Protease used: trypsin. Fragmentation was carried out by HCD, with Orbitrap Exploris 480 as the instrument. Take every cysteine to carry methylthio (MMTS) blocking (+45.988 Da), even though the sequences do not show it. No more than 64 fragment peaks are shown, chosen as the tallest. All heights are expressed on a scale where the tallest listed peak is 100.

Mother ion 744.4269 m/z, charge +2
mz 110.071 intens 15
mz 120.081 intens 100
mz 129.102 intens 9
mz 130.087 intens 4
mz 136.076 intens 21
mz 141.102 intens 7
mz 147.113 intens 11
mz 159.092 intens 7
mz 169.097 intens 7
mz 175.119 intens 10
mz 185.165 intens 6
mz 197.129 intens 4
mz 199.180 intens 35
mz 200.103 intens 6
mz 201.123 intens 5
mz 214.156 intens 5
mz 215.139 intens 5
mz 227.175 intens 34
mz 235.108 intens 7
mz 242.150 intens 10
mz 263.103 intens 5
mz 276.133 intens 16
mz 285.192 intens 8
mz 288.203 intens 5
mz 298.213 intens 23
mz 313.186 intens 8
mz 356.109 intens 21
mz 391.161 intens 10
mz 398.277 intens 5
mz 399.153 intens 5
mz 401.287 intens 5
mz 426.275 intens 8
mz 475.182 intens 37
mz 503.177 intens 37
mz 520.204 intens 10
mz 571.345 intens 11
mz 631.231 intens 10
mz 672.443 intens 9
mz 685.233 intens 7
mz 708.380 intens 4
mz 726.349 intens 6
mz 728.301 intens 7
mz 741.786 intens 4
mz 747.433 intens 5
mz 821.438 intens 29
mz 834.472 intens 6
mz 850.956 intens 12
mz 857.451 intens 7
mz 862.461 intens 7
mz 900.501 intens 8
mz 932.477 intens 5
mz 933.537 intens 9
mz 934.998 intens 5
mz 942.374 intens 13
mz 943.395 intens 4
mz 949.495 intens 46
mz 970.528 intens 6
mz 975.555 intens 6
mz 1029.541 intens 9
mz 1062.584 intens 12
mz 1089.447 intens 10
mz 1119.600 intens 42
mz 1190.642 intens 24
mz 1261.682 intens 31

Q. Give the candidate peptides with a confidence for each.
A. LLAAGLQCSALLLR [confident, 99%]

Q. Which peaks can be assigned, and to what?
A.
175.12	y1 +R
288.20	y2 +L
401.29	y3 +L
672.44	y6 +SAL
821.44	y7 +C
949.50	y8 +Q
1062.58	y9 +L
1119.60	y10 +G
1190.64	y11 +A
1261.68	y12 +A
227.18	b2 +LL
298.21	b3 +A
426.28	b5 +AG
932.48	y8-NH3
199.18	a2
398.28	a5
200.10	internal-AAG
242.15	internal-AGL
313.19	internal-LAAG

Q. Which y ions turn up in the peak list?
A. y1, y2, y3, y6, y7, y8, y9, y10, y11 and y12.

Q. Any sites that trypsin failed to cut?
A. No, none.